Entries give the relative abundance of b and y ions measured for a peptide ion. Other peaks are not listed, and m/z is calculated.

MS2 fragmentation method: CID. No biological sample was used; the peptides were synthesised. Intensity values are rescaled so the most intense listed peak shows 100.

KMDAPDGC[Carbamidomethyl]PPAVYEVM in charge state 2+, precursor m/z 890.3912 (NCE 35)
375.170 Th / 1 b3
446.207 Th / 7 b4
486.699 Th / 2 b9++
535.226 Th / 1 b10++
541.233 Th / 8 y4
620.278 Th / 3 b12++
640.301 Th / 2 y5
658.286 Th / 5 b6
701.810 Th / 4 b13++
711.338 Th / 3 y6
766.331 Th / 47 b14++
808.391 Th / 14 y7
815.866 Th / 100 b15++
875.339 Th / 44 b8
905.444 Th / 35 y8
972.391 Th / 3 b9
1065.474 Th / 2 y9
1069.444 Th / 5 b10
1122.496 Th / 4 y10
1140.481 Th / 11 b11
1237.523 Th / 2 y11
1239.550 Th / 29 b12
1334.576 Th / 7 y12
1402.613 Th / 7 b13
1405.613 Th / 2 y13
1531.656 Th / 5 b14

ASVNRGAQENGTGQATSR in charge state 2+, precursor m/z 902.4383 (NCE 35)
363.199 Th / 10 y3
372.188 Th / 6 b4
434.236 Th / 11 y4
446.218 Th / 4 y9++
510.739 Th / 11 y10++
528.289 Th / 31 b5
542.760 Th / 6 b11++
562.294 Th / 10 y5
574.768 Th / 4 y11++
585.310 Th / 10 b6
593.284 Th / 3 b12++
610.287 Th / 11 y12++
619.316 Th / 19 y6
656.347 Th / 17 b7
685.824 Th / 1 b14++
716.848 Th / 19 y14++
721.343 Th / 19 b15++
771.866 Th / 3 b16++
773.869 Th / 14 y15++
777.385 Th / 71 y8
784.406 Th / 39 b8
815.382 Th / 16 b17++
823.404 Th / 29 y16++
866.920 Th / 27 y17++
891.428 Th / 100 y9
913.449 Th / 64 b9
1020.470 Th / 16 y10
1027.492 Th / 36 b10
1084.513 Th / 6 b11
1148.529 Th / 19 y11
1185.561 Th / 17 b12
1219.566 Th / 16 y12
1242.582 Th / 16 b13
1276.588 Th / 90 y13
1370.641 Th / 16 b14
1432.689 Th / 1 y14
1441.678 Th / 6 b15
1542.725 Th / 9 b16
1629.758 Th / 7 b17

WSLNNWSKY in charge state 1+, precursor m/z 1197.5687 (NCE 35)
397.208 Th / 9 y3
501.246 Th / 10 b4
583.287 Th / 23 y4
615.289 Th / 30 b5
697.330 Th / 33 y5
801.368 Th / 42 b6
811.373 Th / 29 y6
888.400 Th / 28 b7
924.457 Th / 49 y7
1011.489 Th / 19 y8
1016.495 Th / 100 b8

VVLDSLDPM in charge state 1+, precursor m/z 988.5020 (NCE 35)
362.138 Th / 2 y3
427.255 Th / 5 b4
514.287 Th / 11 b5
627.371 Th / 18 b6
677.281 Th / 2 y6
742.398 Th / 100 b7
790.365 Th / 5 y7
839.451 Th / 2 b8
889.434 Th / 2 y8

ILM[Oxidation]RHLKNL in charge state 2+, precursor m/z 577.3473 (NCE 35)
227.175 Th / 4 b2
246.145 Th / 10 y2
334.189 Th / 2 b5++
374.240 Th / 27 y3
390.731 Th / 8 b6++
454.779 Th / 100 b7++
464.263 Th / 20 y7++
487.324 Th / 14 y4
511.800 Th / 53 b8++
520.805 Th / 53 y8++
530.312 Th / 6 b4
624.383 Th / 4 y5
667.371 Th / 18 b5
780.484 Th / 39 y6
908.550 Th / 16 b7
927.519 Th / 10 y7

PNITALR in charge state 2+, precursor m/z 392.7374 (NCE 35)
175.119 Th / 13 y1
212.103 Th / 86 b2
288.203 Th / 11 y2
325.187 Th / 35 b3
344.211 Th / 1 y6++
359.240 Th / 40 y3
426.235 Th / 5 b4
460.288 Th / 100 y4
497.272 Th / 3 b5
573.372 Th / 90 y5
610.356 Th / 3 b6
687.415 Th / 34 y6

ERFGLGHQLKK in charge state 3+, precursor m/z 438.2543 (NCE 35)
147.113 Th / 9 y1
258.679 Th / 1 y4++
275.208 Th / 3 y2
286.151 Th / 3 b2
327.208 Th / 8 y5++
355.719 Th / 7 y6++
388.292 Th / 8 y3
399.206 Th / 37 b7++
412.261 Th / 1 y7++
440.772 Th / 1 y8++
463.236 Th / 75 b8++
490.241 Th / 5 b4
514.306 Th / 5 y9++
516.350 Th / 15 y4
519.778 Th / 61 b9++
583.825 Th / 100 b10++
603.325 Th / 9 b5
653.409 Th / 2 y5
660.346 Th / 24 b6
710.431 Th / 3 y6
797.405 Th / 10 b7
925.464 Th / 6 b8
1038.548 Th / 5 b9

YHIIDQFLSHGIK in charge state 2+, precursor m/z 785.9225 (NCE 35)
260.197 Th / 1 y2
301.130 Th / 66 b2
317.218 Th / 7 y3
414.214 Th / 70 b3
454.277 Th / 7 y4
522.777 Th / 3 y9++
527.298 Th / 11 b4
541.309 Th / 22 y5
627.817 Th / 2 b10++
635.861 Th / 21 y11++
642.325 Th / 32 b5
654.393 Th / 15 y6
656.328 Th / 32 b11++
704.391 Th / 46 y12++
712.870 Th / 26 b12++
770.383 Th / 12 b6
801.462 Th / 15 y7
917.452 Th / 13 b7
929.520 Th / 41 y8
1030.536 Th / 28 b8
1044.547 Th / 60 y9
1117.568 Th / 9 b9
1157.631 Th / 100 y10
1254.627 Th / 7 b10
1270.715 Th / 91 y11
1311.648 Th / 4 b11
1424.732 Th / 8 b12

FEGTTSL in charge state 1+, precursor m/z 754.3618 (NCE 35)
219.134 Th / 6 y2
277.118 Th / 16 b2
320.182 Th / 6 y3
334.140 Th / 14 b3
421.229 Th / 23 y4
435.187 Th / 31 b4
478.251 Th / 25 y5
536.235 Th / 61 b5
607.293 Th / 58 y6
623.267 Th / 100 b6

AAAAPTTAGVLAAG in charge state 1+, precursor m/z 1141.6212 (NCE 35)
483.256 Th / 2 b6
584.304 Th / 3 b7
655.341 Th / 7 b8
659.372 Th / 1 y8
712.362 Th / 2 b9
811.431 Th / 25 b10
857.473 Th / 16 y10
924.515 Th / 61 b11
928.510 Th / 9 y11
995.552 Th / 79 b12
999.547 Th / 4 y12
1066.589 Th / 100 b13

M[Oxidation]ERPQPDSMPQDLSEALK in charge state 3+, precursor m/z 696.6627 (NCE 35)
260.197 Th / 1 y2
329.652 Th / 2 b5++
331.234 Th / 2 y3
433.186 Th / 3 b3
435.692 Th / 7 b7++
460.277 Th / 4 y4
479.208 Th / 20 b8++
500.769 Th / 100 y9++
530.239 Th / 4 b4
544.729 Th / 58 b9++
547.309 Th / 8 y5
566.289 Th / 13 y10++
593.255 Th / 5 b10++
609.805 Th / 4 y11++
657.284 Th / 7 b11++
658.298 Th / 19 b5
660.393 Th / 9 y6
667.319 Th / 1 y12++
714.798 Th / 3 b12++
715.845 Th / 16 y13++
771.340 Th / 10 b13++
775.420 Th / 12 y7
779.875 Th / 1 y14++
814.856 Th / 4 b14++
828.401 Th / 4 y15++
870.377 Th / 6 b7
879.377 Th / 2 b15++
903.478 Th / 7 y8
906.451 Th / 5 y16++
914.896 Th / 6 b16++
957.409 Th / 10 b8
971.438 Th / 17 b17++
1000.531 Th / 96 y9
1088.450 Th / 49 b9
1131.571 Th / 2 y10
1218.604 Th / 3 y11

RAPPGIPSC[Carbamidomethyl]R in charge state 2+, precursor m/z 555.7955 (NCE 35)
175.119 Th / 10 y1
228.146 Th / 20 b2
335.150 Th / 5 y2
345.174 Th / 6 y6++
393.700 Th / 6 y7++
442.226 Th / 41 y8++
477.745 Th / 3 y9++
479.272 Th / 10 b5
519.234 Th / 30 y4
592.357 Th / 87 b6
632.318 Th / 4 y5
689.340 Th / 10 y6
776.441 Th / 10 b8
786.393 Th / 16 y7
883.445 Th / 100 y8
936.472 Th / 20 b9
954.483 Th / 53 y9

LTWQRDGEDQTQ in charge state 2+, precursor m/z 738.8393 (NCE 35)
248.124 Th / 16 y2
376.183 Th / 7 y3
429.217 Th / 1 b7++
474.704 Th / 4 y8++
491.210 Th / 11 y4
529.277 Th / 7 b4
538.734 Th / 2 y9++
551.252 Th / 4 b9++
615.281 Th / 16 b10++
620.252 Th / 8 y5
631.773 Th / 93 y10++
665.805 Th / 100 b11++
677.274 Th / 13 y6
682.297 Th / 29 y11++
685.378 Th / 37 b5
792.301 Th / 18 y7
800.405 Th / 20 b6
857.426 Th / 9 b7
948.402 Th / 33 y8
986.469 Th / 53 b8
1076.460 Th / 19 y9
1101.496 Th / 40 b9
1229.555 Th / 56 b10
1262.540 Th / 8 y10
1330.602 Th / 48 b11

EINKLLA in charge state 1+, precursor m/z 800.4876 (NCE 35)
243.134 Th / 4 b2
357.177 Th / 3 b3
444.318 Th / 4 y4
485.272 Th / 31 b4
558.361 Th / 4 y5
598.356 Th / 65 b5
671.445 Th / 5 y6
711.440 Th / 100 b6